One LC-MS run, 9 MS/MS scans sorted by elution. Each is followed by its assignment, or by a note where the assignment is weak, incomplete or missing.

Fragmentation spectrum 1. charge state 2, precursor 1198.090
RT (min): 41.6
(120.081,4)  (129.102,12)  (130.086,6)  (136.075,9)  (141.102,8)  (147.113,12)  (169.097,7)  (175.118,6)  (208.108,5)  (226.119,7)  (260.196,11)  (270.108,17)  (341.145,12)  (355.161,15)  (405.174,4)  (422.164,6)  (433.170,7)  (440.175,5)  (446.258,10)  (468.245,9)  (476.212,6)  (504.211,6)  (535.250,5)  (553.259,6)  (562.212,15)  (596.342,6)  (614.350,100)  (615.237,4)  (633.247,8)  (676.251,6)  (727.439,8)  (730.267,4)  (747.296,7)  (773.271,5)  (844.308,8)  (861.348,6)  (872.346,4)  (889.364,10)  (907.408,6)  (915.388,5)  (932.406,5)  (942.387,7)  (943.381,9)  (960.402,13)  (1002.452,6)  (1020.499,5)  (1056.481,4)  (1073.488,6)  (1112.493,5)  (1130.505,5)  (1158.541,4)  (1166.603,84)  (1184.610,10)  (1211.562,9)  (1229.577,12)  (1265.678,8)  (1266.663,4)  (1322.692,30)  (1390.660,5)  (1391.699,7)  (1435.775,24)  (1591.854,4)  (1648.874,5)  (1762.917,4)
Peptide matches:
* APGDYENGGVLGVPN(-17.03)GSTLPAGELK, probability 70%
* anything else, probability 30%
Peak identities: 129.102 = y_1-H2O; 130.086 = y_1-NH3; 136.075 = imm(Y); 141.102 = a_2; 147.113 = y_1; 169.097 = b_2; 208.108 = b_3-H2O; 226.119 = b_3; 260.196 = y_2; 270.108 = int(PGD); 341.145 = b_4; 355.161 = int(PAGE); 433.170 = int(PGDY); 440.175 = int(PN(-17.03)GST); 446.258 = y_4; 468.245 = int(PAGEL); 476.212 = a_5; 504.211 = b_5; 553.259 = int(PN(-17.03)GSTL); 562.212 = int(PGDYE); 596.342 = y_6-H2O; 614.350 = y_6; 615.237 = b_6-H2O; 633.247 = b_6; 676.251 = int(PGDYEN); 727.439 = y_7; 730.267 = b_7-NH3; 747.296 = b_7; 844.308 = b_9-NH3; 861.348 = b_9; 932.406 = a_10; 942.387 = b_10-H2O; 943.381 = b_10-NH3; 960.402 = b_10; 1056.481 = b_11-NH3; 1073.488 = b_11; 1112.493 = b_12-H2O; 1130.505 = b_12; 1166.603 = y_12; 1211.562 = b_13-H2O; 1229.577 = b_13; 1265.678 = y_13; 1322.692 = y_14; 1435.775 = y_15; 1591.854 = y_17; 1648.874 = y_18; 1762.917 = y_19

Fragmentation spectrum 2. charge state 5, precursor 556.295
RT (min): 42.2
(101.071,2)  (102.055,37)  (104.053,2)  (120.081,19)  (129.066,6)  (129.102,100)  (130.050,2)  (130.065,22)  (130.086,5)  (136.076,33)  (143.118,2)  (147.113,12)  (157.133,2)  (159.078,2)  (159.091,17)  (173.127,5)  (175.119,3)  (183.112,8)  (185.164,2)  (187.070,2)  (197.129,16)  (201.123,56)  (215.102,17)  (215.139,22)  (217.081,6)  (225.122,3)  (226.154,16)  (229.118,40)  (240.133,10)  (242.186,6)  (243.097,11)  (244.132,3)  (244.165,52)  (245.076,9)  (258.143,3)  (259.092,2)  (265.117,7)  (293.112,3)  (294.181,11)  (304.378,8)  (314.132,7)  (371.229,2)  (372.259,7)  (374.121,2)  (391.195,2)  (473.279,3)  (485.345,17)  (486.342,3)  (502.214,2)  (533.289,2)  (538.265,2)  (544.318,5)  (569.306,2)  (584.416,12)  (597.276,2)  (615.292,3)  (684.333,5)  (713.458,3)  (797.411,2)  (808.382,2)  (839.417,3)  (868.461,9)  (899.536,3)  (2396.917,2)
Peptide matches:
* VEIDEEKIYEGSIKEDWEVLKPK via the M+1 peak, probability 90%
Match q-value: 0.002
Peak identities: 102.055 = imm(E); 129.102 = y_1-H2O; 130.086 = y_1-NH3; 136.076 = imm(Y); 147.113 = y_1; 159.091 = imm(W); 201.123 = a_2; 226.154 = y_2-H2O; 229.118 = b_2; 240.133 = int(GSI-H2O); 244.165 = y_2; 258.143 = int(GSI); 371.229 = int(EKI); 372.259 = y_3; 374.121 = int(DEE); 485.345 = y_4; 502.214 = int(DEEK); 584.416 = y_5; 713.458 = y_6; 899.536 = y_7

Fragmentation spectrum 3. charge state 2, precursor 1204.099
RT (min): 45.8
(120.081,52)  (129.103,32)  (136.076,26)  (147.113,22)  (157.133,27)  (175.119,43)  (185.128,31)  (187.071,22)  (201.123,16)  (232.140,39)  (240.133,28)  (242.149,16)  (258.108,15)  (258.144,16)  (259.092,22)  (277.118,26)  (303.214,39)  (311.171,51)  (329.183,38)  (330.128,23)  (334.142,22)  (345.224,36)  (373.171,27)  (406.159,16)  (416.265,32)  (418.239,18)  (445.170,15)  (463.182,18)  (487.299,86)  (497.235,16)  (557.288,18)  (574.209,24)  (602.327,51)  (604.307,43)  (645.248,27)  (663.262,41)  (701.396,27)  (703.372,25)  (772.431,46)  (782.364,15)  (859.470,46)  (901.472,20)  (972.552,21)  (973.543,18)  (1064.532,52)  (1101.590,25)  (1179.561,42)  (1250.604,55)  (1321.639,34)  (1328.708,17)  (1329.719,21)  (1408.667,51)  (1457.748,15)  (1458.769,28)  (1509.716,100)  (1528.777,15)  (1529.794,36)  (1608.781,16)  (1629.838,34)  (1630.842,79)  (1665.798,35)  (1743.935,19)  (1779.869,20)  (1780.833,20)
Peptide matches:
* EGFEEAITAENIEIGVVGEDRK via the M+2 peak, probability 99%
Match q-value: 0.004
Peak identities: 120.081 = imm(F); 129.103 = y_1-H2O; 147.113 = y_1; 187.071 = b_2; 303.214 = y_2; 330.128 = int(EEA); 334.142 = b_3; 406.159 = int(FEE); 418.239 = y_3; 445.170 = b_4-H2O; 463.182 = b_4; 574.209 = b_5-H2O; 604.307 = y_5; 645.248 = b_6-H2O; 663.262 = b_6; 703.372 = y_6; 859.470 = y_8; 972.552 = y_9; 1101.590 = y_10; 1328.708 = y_12; 1329.719 = y_12 13C; 1457.748 = y_13; 1528.777 = y_14; 1629.838 = y_15; 1630.842 = y_15 13C

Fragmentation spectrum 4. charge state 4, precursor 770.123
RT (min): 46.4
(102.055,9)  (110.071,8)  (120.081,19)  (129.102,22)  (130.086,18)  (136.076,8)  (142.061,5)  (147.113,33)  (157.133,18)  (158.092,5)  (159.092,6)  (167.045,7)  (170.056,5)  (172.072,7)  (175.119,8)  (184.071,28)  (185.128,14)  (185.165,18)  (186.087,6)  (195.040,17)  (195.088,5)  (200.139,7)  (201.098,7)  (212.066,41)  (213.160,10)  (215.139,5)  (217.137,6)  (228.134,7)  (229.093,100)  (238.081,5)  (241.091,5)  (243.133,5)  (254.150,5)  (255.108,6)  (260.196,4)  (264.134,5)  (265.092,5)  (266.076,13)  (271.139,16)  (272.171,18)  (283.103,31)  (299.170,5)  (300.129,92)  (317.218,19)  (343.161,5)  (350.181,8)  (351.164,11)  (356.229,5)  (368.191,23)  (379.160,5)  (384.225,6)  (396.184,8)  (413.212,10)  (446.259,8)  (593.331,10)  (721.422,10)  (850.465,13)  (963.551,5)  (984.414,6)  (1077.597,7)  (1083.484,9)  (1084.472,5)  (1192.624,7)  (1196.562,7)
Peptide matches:
* NNAIVGN(+0.98)IGHFDNEIEMENLEKFEGIK via the M+2 peak, probability 50%
* NNAIVGNIGHFDN(+0.98)EIEMENLEKFEGIK via the M+2 peak, probability 30%
* NNAIVGNIGHFDNEIEMENLEKFEGIK via the M+3 peak, probability 5%
* anything else, probability 15%
A deamidated peptide is hard to tell from a heavier isotope of the unmodified one.
Peak identities, taking the likeliest candidate: 102.055 = imm(E); 110.071 = imm(H); 120.081 = imm(F); 129.102 = y_1-H2O; 130.086 = y_1-NH3; 147.113 = y_1; 157.133 = int(AI-CO); 158.092 = int(NA-CO); 185.128 = int(AI); 185.165 = int(IV-CO); 186.087 = int(NA); 195.088 = int(GH); 200.139 = int(NL-CO); 201.098 = a_2; 212.066 = b_2-NH3; 213.160 = int(IV); 215.139 = int(EI-CO); 228.134 = int(NL); 229.093 = b_2; 243.133 = int(EI); 260.196 = y_2; 283.103 = b_3-NH3; 299.170 = int(NAI); 300.129 = b_3; 317.218 = y_3; 343.161 = int(GN(+0.98)IG); 396.184 = b_4-NH3; 413.212 = b_4; 446.259 = y_4; 593.331 = y_5; 721.422 = y_6; 850.465 = y_7; 963.551 = y_8; 1077.597 = y_9

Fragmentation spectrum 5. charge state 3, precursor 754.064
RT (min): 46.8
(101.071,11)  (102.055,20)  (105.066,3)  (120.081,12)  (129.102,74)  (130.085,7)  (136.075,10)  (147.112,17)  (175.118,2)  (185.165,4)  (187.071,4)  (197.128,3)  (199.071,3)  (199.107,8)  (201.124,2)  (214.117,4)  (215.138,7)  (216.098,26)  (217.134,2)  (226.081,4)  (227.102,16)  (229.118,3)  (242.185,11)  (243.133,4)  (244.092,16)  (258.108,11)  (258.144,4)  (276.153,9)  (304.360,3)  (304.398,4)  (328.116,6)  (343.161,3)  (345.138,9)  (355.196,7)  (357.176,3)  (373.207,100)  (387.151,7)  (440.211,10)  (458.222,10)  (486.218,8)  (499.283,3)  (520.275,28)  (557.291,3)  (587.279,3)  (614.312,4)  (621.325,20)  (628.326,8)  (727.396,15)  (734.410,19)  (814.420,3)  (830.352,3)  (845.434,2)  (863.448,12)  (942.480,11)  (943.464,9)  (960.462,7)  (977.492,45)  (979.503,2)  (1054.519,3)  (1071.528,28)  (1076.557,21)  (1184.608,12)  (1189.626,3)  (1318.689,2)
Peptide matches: no peptide assigned

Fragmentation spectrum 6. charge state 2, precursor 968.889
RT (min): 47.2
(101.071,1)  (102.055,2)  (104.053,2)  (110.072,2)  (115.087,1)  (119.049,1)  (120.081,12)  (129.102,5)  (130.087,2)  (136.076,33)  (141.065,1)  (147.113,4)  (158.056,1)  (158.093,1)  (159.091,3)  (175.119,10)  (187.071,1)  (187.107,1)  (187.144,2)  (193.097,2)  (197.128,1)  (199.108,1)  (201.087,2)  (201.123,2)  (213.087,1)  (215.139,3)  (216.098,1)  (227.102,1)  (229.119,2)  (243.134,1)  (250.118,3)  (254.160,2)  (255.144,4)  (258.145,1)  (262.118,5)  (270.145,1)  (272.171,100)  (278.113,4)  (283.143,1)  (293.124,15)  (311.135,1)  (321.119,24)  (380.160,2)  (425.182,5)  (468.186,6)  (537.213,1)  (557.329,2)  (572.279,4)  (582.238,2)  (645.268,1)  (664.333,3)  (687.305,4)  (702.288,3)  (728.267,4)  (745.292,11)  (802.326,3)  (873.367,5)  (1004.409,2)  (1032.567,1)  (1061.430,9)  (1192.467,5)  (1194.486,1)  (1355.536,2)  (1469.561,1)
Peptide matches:
* (+43.01)-GGYFNYMGMADDANDPR, probability 90%
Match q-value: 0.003
Peak identities: 104.053 = imm(M); 120.081 = imm(F); 136.076 = imm(Y); 158.056 = b_2; 158.093 = y_1-NH3; 175.119 = y_1; 187.071 = int(AD); 213.087 = int(DP); 250.118 = int(NY-CO); 254.160 = y_2-H2O; 255.144 = y_2-NH3; 262.118 = int(FN); 272.171 = y_2; 278.113 = int(NY); 293.124 = a_3; 321.119 = b_3; 425.182 = int(YFN); 468.186 = b_4; 572.279 = y_5; 687.305 = y_6; 728.267 = b_6-NH3; 745.292 = b_6; 802.326 = y_7; 873.367 = y_8; 1004.409 = y_9; 1061.430 = y_10; 1192.467 = y_11; 1355.536 = y_12

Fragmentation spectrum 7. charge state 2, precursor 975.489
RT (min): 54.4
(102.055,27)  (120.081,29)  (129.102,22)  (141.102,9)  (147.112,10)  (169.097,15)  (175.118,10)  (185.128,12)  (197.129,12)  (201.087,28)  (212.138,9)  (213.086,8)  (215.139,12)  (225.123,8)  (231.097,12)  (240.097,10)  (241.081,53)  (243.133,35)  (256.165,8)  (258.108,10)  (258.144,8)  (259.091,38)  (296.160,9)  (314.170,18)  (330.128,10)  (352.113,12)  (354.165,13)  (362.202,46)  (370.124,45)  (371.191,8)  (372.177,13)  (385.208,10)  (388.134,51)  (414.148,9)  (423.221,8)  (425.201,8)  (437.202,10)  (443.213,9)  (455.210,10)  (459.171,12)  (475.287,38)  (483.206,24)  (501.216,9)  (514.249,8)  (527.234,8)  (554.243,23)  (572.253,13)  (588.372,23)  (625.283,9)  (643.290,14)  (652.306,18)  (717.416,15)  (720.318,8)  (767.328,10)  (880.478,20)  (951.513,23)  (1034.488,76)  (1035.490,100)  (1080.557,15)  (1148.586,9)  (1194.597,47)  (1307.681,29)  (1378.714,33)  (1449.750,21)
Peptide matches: no peptide assigned

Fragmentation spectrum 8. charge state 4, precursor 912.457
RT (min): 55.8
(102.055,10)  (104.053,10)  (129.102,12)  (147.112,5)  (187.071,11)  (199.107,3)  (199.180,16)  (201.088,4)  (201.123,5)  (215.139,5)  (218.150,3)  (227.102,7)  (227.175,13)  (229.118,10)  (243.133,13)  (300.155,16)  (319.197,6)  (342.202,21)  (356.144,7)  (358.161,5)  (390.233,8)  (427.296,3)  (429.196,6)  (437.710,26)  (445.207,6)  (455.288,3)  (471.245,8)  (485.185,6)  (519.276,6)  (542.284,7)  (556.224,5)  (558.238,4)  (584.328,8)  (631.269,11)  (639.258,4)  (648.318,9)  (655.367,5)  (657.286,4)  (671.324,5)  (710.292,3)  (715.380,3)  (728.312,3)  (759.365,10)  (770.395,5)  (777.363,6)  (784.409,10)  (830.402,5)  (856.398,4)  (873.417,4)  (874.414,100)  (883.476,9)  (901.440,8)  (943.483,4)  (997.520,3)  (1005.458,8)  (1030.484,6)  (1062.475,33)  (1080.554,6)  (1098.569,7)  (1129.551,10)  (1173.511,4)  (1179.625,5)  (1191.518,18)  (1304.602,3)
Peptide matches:
* ILDLEAEVNTVVEAAKP(+15.99)FAEGEIEGMPEEEATAK via the M+1 peak, probability 90%
Peak identities: 102.055 = imm(E); 104.053 = imm(M); 129.102 = y_1-H2O; 147.112 = y_1; 187.071 = int(EG); 199.107 = int(PE-CO); 199.180 = a_2; 201.088 = int(EA); 201.123 = y_2-NH3; 215.139 = int(LE-CO); 218.150 = y_2; 227.102 = int(PE); 227.175 = b_2; 229.118 = int(LD); 243.133 = int(LE); 300.155 = int(AEV); 319.197 = y_3; 342.202 = b_3; 356.144 = int(PEE); 358.161 = int(DLE); 390.233 = y_4; 429.196 = y_8-NH3++; 437.710 = y_8++; 455.288 = b_4; 471.245 = int(LDLE); 485.185 = int(PEEE); 519.276 = y_5; 556.224 = int(PEEEA); 584.328 = b_5; 648.318 = y_6; 655.367 = b_6; 777.363 = y_7; 784.409 = b_7; 856.398 = y_8-H2O; 874.414 = y_8; 883.476 = b_8; 997.520 = b_9; 1005.458 = y_9; 1062.475 = y_10; 1080.554 = b_10-H2O; 1098.569 = b_10; 1173.511 = y_11-H2O; 1179.625 = b_11-H2O; 1191.518 = y_11; 1304.602 = y_12

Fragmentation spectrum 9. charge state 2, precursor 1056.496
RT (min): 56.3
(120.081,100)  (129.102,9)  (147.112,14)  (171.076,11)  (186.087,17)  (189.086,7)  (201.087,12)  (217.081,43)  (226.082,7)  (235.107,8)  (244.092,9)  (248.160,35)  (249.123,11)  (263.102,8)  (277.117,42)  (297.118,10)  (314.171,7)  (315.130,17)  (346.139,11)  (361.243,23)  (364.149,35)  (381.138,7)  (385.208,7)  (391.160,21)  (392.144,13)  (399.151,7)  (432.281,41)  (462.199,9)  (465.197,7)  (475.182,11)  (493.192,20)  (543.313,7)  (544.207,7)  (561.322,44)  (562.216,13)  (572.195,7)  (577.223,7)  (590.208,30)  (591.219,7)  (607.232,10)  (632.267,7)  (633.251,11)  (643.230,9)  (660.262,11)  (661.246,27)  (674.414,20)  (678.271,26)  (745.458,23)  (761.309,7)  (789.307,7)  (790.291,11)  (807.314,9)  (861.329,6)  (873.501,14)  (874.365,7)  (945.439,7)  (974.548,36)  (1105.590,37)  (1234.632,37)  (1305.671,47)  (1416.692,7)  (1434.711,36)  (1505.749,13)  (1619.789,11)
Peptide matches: none found

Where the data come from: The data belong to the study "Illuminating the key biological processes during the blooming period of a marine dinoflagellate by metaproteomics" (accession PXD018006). Taxon: Prorocentrum donghaiense. Sample conditions: material: cells (field phytoplankton); setting: coastal sea, dinoflagellate bloom area; extract: tryptic peptides, high-pH reversed-phase fraction. Cleavage enzyme: trypsin. The fragmentation method was HCD, and the measurements were made on Q Exactive HF.